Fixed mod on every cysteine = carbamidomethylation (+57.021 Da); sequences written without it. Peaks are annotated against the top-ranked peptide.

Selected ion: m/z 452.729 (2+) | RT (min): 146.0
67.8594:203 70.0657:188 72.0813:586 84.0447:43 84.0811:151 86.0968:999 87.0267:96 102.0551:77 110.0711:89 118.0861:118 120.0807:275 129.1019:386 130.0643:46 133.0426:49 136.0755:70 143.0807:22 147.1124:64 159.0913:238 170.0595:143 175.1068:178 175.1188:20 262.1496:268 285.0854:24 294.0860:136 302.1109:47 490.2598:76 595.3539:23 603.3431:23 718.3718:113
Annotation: 86.0968: Imm-L/I, 159.0913: Imm-W, 175.1188: y1, 262.1496: y2, 302.1109: b2, 490.2598: y4, 603.3431: y5, 718.3718: y6
Rank 1: WDLLDSR, confident
Modified residues: none; Chemical formula: C40H61N11O13; Calculated monoisotopic mass: 903.4450 Da; Bonds covered: 5 of 6; Source protein: TonB-dependent receptor (PP_3612, Q88GV5); Species: Pseudomonas putida; Precursor neutral mass: 903.443 Da; Order not fixed by the main ion series: L4-D5

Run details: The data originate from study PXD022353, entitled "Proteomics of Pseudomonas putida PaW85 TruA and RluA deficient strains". Sample: Pseudomonas putida KT2440. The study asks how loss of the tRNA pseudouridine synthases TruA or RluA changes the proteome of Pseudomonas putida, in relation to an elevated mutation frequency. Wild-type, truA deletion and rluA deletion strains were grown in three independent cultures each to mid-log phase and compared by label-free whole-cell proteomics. Experimental condition: strain: PaW85 (KT2440 isogenic); material: whole cells; genotype: wild type; medium: M9 glucose + casamino acids; time: mid-log phase. The sample was digested using trypsin. Acquisition instrument: LTQ Orbitrap XL.